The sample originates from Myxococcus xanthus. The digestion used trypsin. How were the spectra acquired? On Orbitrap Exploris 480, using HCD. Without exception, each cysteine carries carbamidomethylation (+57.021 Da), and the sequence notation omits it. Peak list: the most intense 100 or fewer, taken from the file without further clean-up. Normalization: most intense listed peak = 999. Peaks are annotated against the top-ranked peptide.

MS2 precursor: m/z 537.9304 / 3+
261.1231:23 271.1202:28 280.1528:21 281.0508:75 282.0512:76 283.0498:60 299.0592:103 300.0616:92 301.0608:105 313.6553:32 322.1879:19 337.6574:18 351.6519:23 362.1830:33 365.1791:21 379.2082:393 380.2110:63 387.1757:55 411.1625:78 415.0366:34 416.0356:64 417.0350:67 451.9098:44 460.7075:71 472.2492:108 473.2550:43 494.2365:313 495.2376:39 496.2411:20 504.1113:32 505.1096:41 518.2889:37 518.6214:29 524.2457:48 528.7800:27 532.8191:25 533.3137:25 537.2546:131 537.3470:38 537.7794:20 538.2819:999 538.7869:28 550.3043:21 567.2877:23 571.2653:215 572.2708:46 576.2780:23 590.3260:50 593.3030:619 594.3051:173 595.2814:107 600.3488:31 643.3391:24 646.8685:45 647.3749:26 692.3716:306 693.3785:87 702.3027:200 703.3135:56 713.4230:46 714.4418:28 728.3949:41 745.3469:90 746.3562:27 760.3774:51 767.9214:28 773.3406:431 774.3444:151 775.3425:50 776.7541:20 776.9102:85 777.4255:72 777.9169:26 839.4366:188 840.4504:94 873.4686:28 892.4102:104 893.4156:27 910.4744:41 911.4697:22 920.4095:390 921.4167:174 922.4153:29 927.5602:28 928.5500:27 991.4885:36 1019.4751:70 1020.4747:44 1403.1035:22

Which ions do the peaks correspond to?
mz,ion
322.1879,y2
379.2082,y3
494.2365,y4
593.3030,y5
692.3716,y6
839.4366,y7
910.4744,y8
571.2653,b5
702.3027,b6
351.6519,b6 2+
773.3406,b7
387.1757,b7 2+
920.4095,b8
460.7075,b8 2+
1019.4751,b9
362.1830,y3-NH3
576.2780,y5-NH3
271.1202,b2-NH3
745.3469,a7
892.4102,a8
991.4885,a9
380.2110,y3 13C
495.2376,y4 13C
496.2411,y4 13C2
572.2708,b5 13C
594.3051,y5 13C
693.3785,y6 13C
746.3562,a7 13C
774.3444,b7 13C
775.3425,b7 13C2
893.4156,a8 13C
911.4697,y8 13C
921.4167,b8 13C
922.4153,b8 13C2
1020.4747,b9 13C

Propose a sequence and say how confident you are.
MRPADMAFVVDGFR (confidence 99%)
Probable second peptide in the scan: SHADLAPYIDHTLLKPEAR/4 at m/z 537.54, with b4 411.1625, y4 472.2492, b5 524.2457, b6 595.2814, y5 600.3488, y8 927.5602